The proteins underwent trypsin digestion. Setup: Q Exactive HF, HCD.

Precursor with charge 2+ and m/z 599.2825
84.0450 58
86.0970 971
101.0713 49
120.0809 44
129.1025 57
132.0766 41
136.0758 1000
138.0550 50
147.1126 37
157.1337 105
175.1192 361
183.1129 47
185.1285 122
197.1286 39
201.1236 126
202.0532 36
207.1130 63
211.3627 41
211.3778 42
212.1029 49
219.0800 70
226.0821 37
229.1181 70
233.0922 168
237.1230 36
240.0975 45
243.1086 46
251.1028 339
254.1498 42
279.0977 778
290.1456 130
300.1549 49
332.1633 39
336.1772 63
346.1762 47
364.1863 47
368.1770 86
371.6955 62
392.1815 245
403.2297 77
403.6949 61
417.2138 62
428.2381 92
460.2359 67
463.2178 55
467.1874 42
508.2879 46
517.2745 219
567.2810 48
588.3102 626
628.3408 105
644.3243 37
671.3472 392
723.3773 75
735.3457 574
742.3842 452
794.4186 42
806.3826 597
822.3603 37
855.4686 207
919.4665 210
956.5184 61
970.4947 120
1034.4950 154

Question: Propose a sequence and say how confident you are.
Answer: YDLAM[Oxidation]ANIDR (0.99)

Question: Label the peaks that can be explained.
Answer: y1 (175.1192) | y2 (290.1456) | y3 (403.2297) | y4 (517.2745) | y5 (588.3102) | y6 (735.3457) | y6^2 (368.1770) | y7 (806.3826) | y7^2 (403.6949) | y8 (919.4665) | y8^2 (460.2359) | y9 (1034.4950) | b2 (279.0977) | b3 (392.1815) | b4 (463.2178) | y6-CH4SO (671.3472) | y6-CH4SO^2 (336.1772) | y7-CH4SO (742.3842) | y7-CH4SO^2 (371.6955) | y8-CH4SO (855.4686) | y8-CH4SO^2 (428.2381) | y9-CH4SO (970.4947) | a2 (251.1028) | a3 (364.1863) | precursor-CH4SO^2 (567.2810) | internal LA-CO (157.1337) | internal LA (185.1285) | internal DL-CO (201.1236) | internal AM[Oxidation] (219.0800) | internal DL (229.1181) | internal DLA (300.1549) | internal LAM[Oxidation] (332.1633) | imm L/I (86.0970) | imm Y (136.0758)

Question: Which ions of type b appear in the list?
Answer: b2, b3 and b4.